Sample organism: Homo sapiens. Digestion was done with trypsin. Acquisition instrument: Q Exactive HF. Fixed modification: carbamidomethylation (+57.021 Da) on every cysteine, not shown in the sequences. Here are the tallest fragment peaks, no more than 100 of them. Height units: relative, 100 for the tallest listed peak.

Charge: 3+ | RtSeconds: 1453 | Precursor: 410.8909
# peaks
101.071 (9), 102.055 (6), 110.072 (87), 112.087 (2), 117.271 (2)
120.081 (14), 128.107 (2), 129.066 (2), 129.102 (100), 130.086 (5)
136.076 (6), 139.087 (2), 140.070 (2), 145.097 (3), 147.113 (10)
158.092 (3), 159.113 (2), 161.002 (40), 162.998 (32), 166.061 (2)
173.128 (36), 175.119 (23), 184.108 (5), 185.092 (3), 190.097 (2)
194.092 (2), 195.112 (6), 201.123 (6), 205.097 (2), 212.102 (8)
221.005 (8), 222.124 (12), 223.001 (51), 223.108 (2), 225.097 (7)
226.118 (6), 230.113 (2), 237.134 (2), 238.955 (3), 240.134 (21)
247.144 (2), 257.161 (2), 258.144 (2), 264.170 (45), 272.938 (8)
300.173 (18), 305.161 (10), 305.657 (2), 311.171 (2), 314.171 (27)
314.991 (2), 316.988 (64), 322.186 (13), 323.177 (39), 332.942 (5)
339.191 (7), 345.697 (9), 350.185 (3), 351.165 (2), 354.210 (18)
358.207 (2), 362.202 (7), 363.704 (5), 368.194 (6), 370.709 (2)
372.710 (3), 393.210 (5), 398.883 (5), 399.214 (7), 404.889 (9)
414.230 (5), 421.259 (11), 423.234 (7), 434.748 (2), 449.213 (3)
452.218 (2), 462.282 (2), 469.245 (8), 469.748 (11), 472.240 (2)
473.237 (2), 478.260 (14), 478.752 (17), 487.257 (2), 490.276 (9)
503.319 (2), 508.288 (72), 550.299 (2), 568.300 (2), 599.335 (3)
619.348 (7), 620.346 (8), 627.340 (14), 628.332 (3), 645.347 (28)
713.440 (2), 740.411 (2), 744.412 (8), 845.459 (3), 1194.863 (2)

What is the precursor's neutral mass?
Neutral mass: 1229.651 Da; formula: (m/z − 1.00728) × 3.

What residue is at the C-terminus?
R, arginine.

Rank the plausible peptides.
EKQTVHSVFR
Confidence in the match: confident

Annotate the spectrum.
* 101.071 = immonium Q
* 102.055 = a1
* 110.072 = immonium H
* 112.087 = immonium R-NH3
* 120.081 = immonium F
* 158.092 = y1-NH3
* 173.128 = int(TV-CO)
* 175.119 = y1
* 185.092 = b3-NH3^2
* 201.123 = int(TV)
* 212.102 = int(QT-H2O)
* 225.097 = int(HS)
* 230.113 = int(QT)
* 237.134 = int(VH)
* 240.134 = b2-H2O
* 247.144 = int(VF)
* 257.161 = int(KQ)
* 258.144 = b2
* 305.161 = y2-NH3
* 314.171 = y5-H2O^2
* 322.186 = y2
* 323.177 = y5^2
* 358.207 = a3
* 363.704 = y6-H2O^2
* 368.194 = b3-H2O
* 372.710 = y6^2
* 404.889 = precursor-H2O^3
* 414.230 = y7-H2O^2
* 421.259 = y3
* 423.234 = y7^2
* 469.245 = b4-H2O
* 478.260 = y8-H2O^2
* 478.752 = y8-NH3^2
* 487.257 = b4
* 490.276 = y4-H2O
* 508.288 = y4
* 568.300 = b5-H2O
* 627.340 = y5-H2O
* 645.347 = y5
* 744.412 = y6
* 845.459 = y7

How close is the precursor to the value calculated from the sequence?
Error in ppm: -0.6 (calculated m/z 410.8912).